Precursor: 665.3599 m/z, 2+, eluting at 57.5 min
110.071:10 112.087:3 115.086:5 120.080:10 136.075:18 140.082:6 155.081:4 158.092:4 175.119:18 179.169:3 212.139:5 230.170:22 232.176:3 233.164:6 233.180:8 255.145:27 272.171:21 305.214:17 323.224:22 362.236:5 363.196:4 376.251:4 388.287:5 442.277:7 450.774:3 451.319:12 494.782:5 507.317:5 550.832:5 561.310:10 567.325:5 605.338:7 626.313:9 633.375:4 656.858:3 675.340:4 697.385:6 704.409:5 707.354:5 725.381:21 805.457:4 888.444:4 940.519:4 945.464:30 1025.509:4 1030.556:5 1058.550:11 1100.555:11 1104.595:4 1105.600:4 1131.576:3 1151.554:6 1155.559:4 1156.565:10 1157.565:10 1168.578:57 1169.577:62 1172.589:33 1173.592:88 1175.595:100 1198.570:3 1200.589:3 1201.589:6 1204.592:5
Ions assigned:
ion	m/z
y1	175.12
y2	272.17
y4	442.28
y5	605.34
y6	704.41
y7	805.46
b1	362.24
b3	626.31
b4	725.38
b5	888.44
b6	945.46
b7	1058.55
y1-17	158.09
y2-17	255.15
a4	697.39
a7	1030.56
imm. R-17	112.09
imm. Y	136.08
cleaved tag	305.21
Possible identities:
- (tmtpro)-GM(diox)TVYGLPR [fairly confident]
Theoretical neutral mass: 1328.7083 Da; Explained intensity: 27%; Protein: Calponin-1 (CNN1, P51911); Protein positions: 257-265

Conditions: Biological source: Homo sapiens. Digestion protease: trypsin. Mass spectrometer Orbitrap Exploris 480, fragmentation HCD.